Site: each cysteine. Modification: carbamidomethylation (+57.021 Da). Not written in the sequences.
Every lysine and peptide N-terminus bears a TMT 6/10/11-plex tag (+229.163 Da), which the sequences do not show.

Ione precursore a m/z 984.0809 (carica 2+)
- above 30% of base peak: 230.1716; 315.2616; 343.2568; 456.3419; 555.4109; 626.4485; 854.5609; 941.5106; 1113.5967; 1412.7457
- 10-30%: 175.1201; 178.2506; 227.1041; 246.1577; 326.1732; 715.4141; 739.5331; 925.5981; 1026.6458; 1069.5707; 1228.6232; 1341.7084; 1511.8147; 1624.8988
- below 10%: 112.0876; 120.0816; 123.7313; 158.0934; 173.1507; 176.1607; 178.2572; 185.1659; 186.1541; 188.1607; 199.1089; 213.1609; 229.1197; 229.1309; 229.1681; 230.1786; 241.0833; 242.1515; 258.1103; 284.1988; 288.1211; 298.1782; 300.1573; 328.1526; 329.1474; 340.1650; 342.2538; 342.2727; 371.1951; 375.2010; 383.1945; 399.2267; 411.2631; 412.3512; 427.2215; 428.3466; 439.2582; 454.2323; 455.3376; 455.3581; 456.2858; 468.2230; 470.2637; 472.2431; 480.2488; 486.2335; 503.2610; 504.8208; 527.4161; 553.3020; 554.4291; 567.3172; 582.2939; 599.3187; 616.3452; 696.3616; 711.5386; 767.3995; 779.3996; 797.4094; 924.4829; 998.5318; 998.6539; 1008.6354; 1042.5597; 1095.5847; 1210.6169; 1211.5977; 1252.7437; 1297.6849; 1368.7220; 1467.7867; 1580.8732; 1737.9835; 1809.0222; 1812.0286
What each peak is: y1 175.1201, y2 246.1577, y3 375.2010, y4 503.2610, y5 616.3452, y6 715.4141, y8 941.5106, y9 1042.5597, y10 1113.5967, y11 1228.6232, y12 1341.7084, y13 1412.7457, y14 1511.8147, y15 1624.8988, b1 343.2568, b2 456.3419, b3 555.4109, b4 626.4485, b5 739.5331, b6 854.5609, b7 925.5981, b8 1026.6458, b10 1252.7437, y1-NH3 158.0934, y2-NH3 229.1309, y4-NH3 486.2335, y5-NH3 599.3187, y8-NH3 924.4829, y10-H2O 1095.5847, y11-H2O 1210.6169, y11-NH3 1211.5977, b8-H2O 1008.6354, a1 315.2616, a2 428.3466, a3 527.4161, a5 711.5386, a8 998.6539, int. LV-CO 185.1659, int. TP 199.1089, int. LV 213.1609, int. PE 227.1041, int. LD 229.1197, int. LQ 242.1515, int. QE 258.1103, int. LVA 284.1988, int. DAT 288.1211, int. ALD 300.1573, int. PEV 326.1732, int. TPE 328.1526, int. QEA 329.1474, int. LQE 371.1951, int. VALD 399.2267, int. TPEV 427.2215, int. PEVL 439.2582, int. EVLQ 470.2637, int. PEVLQ 567.3172, int. PEVLQE 696.3616, immonium R-NH3 112.0876, intact tag 230.1716
Peptide: ILVALDATPEVLQEAR, probability 0.99
Formula: C85[13C]4H152N21[15N]O27; Share of listed intensity explained: 87%; Cleavages seen: 14 of 15; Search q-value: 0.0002; Neutral mass: 1966.147 Da

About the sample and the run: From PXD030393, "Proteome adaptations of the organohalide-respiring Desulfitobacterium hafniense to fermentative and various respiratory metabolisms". Organism(s): Desulfitobacterium hafniense DCB-2. Conditions of this sample: strain: DCB-2; material: cells; extract: OFF-Gel peptide fraction; fraction: 01. The peptides result from digestion with trypsin. The instrument was Orbitrap Fusion Lumos, and the fragmentation method was HCD.